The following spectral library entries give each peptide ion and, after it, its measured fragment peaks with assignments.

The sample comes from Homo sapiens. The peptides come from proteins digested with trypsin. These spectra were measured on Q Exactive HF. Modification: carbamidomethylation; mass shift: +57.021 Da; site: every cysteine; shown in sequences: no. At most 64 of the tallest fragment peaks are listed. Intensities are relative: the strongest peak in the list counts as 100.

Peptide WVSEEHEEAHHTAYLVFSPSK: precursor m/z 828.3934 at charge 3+
185.092,9 internal-SP
186.127,12
187.072,10
200.140,7
213.139,11
234.145,8 y2
240.098,11
241.133,38
258.110,31
258.160,100 a2
269.130,7
275.134,9
286.155,27 b2
310.179,7
313.189,7 y3-H2O
315.130,10
331.197,55 y3
386.166,24
418.229,27 y4
440.213,10
457.238,10
473.243,7
485.235,9
565.297,20 y5
574.291,6
625.333,9 y11++
664.375,10
733.683,7
734.367,7
768.340,7 b6
777.450,10 y7
805.354,8
806.352,9
811.349,8
812.320,10
816.720,6
817.368,9
822.720,12 precursor-NH3+++
853.872,7 b14++
906.397,16
907.406,24
926.955,9 y16++
940.516,15 y8
948.507,7
949.376,7
991.474,6 y17++
1011.552,20 y9
1026.427,8 b8
1069.467,16
1070.463,27
1090.505,8 y19-H2O++
1097.473,7
1099.512,38 y19++
1112.598,30 y10
1149.060,6
1149.548,9
1170.513,33
1171.514,74
1234.518,16 b10
1235.504,9
1249.656,11 y11
1250.657,11 y11 iso1
1269.598,7
1270.579,28
Reliability: confident, 99%

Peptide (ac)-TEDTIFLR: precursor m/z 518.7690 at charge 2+
72.081,9
73.047,4
74.061,12 imm. T
84.045,6 imm. E-H2O
84.081,3
86.097,25 imm. L/I
98.060,19
100.040,6
102.055,13 imm. E
116.071,56 a1
120.081,9 imm. F
126.055,8
129.102,5
136.076,6
143.082,7
144.066,5 b1
147.112,4
149.045,8
158.093,3 y1-NH3
167.056,16
175.119,27 y1
183.076,6
187.145,4
198.076,3
199.108,12
201.087,4
209.092,3
211.070,6
216.434,4
217.082,4 internal-DT
227.103,60
229.082,5
239.095,5
245.078,4 internal-ED
245.113,50 a2
255.098,34 b2-H2O
271.177,4 y2-NH3
273.107,15 b2
281.052,9
288.203,15 y2
299.062,51
312.154,3 internal-DTI-H2O
328.113,3
330.166,3 internal-DTI
344.977,10
359.029,7
370.124,9 b3-H2O
388.135,10 b3
395.192,4
401.285,3
413.201,3
415.037,10
418.246,7 y3-NH3
435.271,51 y3
471.171,10 b4-H2O
489.184,3 b4
514.371,3
548.354,28 y4
613.440,4
649.402,53 y5
746.415,9 y6-H2O
764.429,100 y6
875.460,4 y7-H2O
893.469,17 y7
Reliability: fairly confident, 85%